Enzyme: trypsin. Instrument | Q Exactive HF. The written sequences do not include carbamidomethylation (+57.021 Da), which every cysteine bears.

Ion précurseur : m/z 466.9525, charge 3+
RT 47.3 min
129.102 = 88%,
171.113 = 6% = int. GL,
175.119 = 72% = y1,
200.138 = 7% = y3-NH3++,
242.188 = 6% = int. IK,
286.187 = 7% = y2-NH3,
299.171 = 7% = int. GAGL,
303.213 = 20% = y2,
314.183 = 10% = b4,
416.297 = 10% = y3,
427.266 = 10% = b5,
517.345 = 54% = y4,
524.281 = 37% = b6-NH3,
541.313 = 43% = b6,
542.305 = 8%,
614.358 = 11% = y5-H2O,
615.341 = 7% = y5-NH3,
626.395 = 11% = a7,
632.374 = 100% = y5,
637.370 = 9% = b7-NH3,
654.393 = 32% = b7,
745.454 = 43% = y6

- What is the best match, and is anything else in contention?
  * KGAGLNLIDTIKR: 0.99

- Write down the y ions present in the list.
  y1, y2, y3, y4, y5 and y6.